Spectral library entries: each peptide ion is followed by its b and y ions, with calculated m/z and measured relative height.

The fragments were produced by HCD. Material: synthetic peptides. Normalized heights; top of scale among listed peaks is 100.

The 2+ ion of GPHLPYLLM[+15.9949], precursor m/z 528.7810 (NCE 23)
166.05	99	y1
279.14	50	y2
292.14	2	b3
389.72	5	b7++
392.22	7	y3
405.22	15	b4
446.26	13	b8++
502.28	1	b5
652.34	12	y5
665.34	10	b6
765.42	1	y6
778.42	56	b7
891.51	100	b8

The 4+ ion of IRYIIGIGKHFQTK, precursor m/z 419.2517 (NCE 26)
147.11	8	y1
248.16	4	y2
270.19	3	b2
273.67	1	b4++
320.19	2	y8+++
330.68	2	y5++
339.19	6	y9+++
376.22	1	y3
376.89	6	y10+++
394.72	2	y6++
423.24	23	y7++
433.26	14	b3
479.78	12	y8++
508.29	100	y9++
520.97	5	y13+++
523.29	5	y4
546.34	60	b4
564.83	26	y10++
659.42	3	b5
660.35	9	y5
716.45	6	b6
845.46	6	y7

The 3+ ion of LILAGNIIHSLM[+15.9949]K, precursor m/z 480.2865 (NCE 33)
147.11	20	y1
227.18	100	b2
294.15	20	y2
316.17	7	y5++
340.26	7	b3
372.71	3	y6++
407.23	10	y3
429.25	6	y7++
486.27	8	y8++
494.26	35	y4
514.78	46	y9++
550.30	71	y10++
582.36	4	b6
606.84	54	y11++
631.32	71	y5
663.38	6	y12++
744.41	62	y6
857.49	15	y7
971.53	7	y8
1028.56	30	y9
1099.59	15	y10

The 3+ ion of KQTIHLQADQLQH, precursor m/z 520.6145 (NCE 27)
156.08	100	y1
257.16	3	b2
284.14	8	y2
304.68	26	b5++
361.22	16	b6++
397.22	7	y3
420.20	4	y7++
425.25	25	b7++
460.77	11	b8++
471.29	5	b4
476.75	15	y8++
518.28	23	b9++
525.28	10	y4
545.28	15	y9++
582.31	41	b10++
601.82	4	y10++
608.35	32	b5
638.85	32	b11++
640.30	14	y5
652.34	36	y11++
702.88	30	b12++
711.34	34	y6
716.37	40	y12++
721.44	8	b6
839.40	15	y7
849.49	3	b7
952.48	5	y8
1035.56	4	b9
1163.62	3	b10
1276.70	5	b11

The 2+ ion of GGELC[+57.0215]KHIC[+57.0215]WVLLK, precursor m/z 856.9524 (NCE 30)
115.05	14	b2
147.11	65	y1
244.09	67	b3
260.20	90	y2
357.18	37	b4
373.28	91	y3
472.35	24	y4
517.21	27	b5
528.24	22	b9++
534.80	5	y8++
598.85	5	y9++
621.28	61	b10++
645.30	5	b6
658.43	17	y5
670.82	100	b11++
678.87	21	y10++
727.36	85	b12++
735.41	31	y11++
782.36	13	b7
783.90	30	b13++
799.93	4	y12++
818.46	41	y6
895.45	51	b8
931.54	30	y7
1055.48	20	b9
1068.60	85	y8
1196.70	31	y9
1241.56	18	b10
1340.62	46	b11
1356.73	21	y10
1453.71	35	b12
1566.79	13	b13

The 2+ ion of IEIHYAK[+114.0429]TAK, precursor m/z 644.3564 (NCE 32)
147.11	16	y1
218.15	12	y2
243.13	62	b2
319.20	15	y3
356.22	3	b3
398.22	1	y6++
466.75	89	y7++
485.26	4	b7++
493.28	20	b4
523.29	36	y8++
535.79	2	b8++
561.34	17	y4
571.30	1	b9++
587.81	18	y9++
632.37	49	y5
656.34	14	b5
727.38	13	b6
795.44	100	y6
932.49	61	y7
969.52	5	b7
1045.58	22	y8
1070.56	4	b8
1141.60	4	b9
1174.62	5	y9

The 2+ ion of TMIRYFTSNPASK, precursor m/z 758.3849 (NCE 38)
147.11	24	y1
233.10	13	b2
234.14	47	y2
305.18	8	y3
402.23	31	y4
502.28	11	b4
557.77	3	b9++
606.30	2	b10++
812.41	10	b6
913.46	11	b7
1000.49	21	b8
1114.54	100	b9
1211.59	2	b10
1282.62	6	b11

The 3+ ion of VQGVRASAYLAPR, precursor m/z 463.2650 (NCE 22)
228.13	13	b2
272.17	3	y2
310.18	2	y5++
343.21	8	y3
385.22	2	b8++
456.29	8	y4
466.75	2	b9++
502.79	1	y9++
552.32	3	y10++
580.83	100	y11++
619.36	3	y5
644.86	33	y12++
769.43	4	b8
932.49	3	b9

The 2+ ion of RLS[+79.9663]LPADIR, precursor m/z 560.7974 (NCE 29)
175.12	5	y1
270.19	4	b2
288.20	100	y2
437.19	1	b3
550.27	2	b4
571.32	7	y5
684.40	6	y6
833.39	32	b7
851.40	1	y7

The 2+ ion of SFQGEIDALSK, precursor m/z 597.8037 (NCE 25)
147.11	5	y1
234.14	18	y2
235.11	51	b2
347.23	7	y3
363.17	20	b3
418.27	11	y4
420.19	5	b4
480.75	65	y9++
533.29	26	y5
549.23	5	b5
554.29	10	y10++
646.38	23	y6
662.31	2	b6
775.42	11	y7
832.44	100	y8
960.50	42	y9

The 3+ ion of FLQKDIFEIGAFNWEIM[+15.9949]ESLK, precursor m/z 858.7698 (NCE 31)
147.11	46	y1
260.20	27	y2
261.16	44	b2
347.23	34	y3
389.22	25	b3
476.27	37	y4
511.27	23	b8++
596.32	24	b10++
623.31	76	y5
632.34	52	b5
736.39	90	y6
745.42	50	b6
865.43	98	y7
892.49	38	b7
1021.54	100	b8
1051.51	77	y8
1134.62	31	b9
1165.56	63	y9
1191.64	29	b10
1262.68	31	b11
1312.62	33	y10
1383.66	8	y11
1440.68	21	y12

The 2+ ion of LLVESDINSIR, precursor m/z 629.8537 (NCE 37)
175.12	20	y1
227.18	77	b2
288.20	4	y2
326.24	5	b3
375.24	7	y3
489.28	14	y4
602.36	55	y5
717.39	15	y6
804.42	79	y7
933.46	93	y8
1032.53	100	y9
1145.62	10	y10

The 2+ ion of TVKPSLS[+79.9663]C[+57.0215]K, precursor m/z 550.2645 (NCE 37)
147.11	100	y1
201.12	54	b2
307.14	46	y2
771.31	40	y6

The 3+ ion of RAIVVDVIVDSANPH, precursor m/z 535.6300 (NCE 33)
156.08	22	y1
253.13	60	y2
270.19	1	b5++
327.70	4	b6++
341.23	3	b3
367.17	6	y3
370.17	1	y7++
377.23	5	b7++
433.78	2	b8++
438.21	6	y4
440.30	11	b4
525.24	20	y5
539.37	6	b5
640.27	40	y6
654.39	100	b6
739.34	30	y7
753.46	81	b7
852.42	5	y8
866.55	30	b8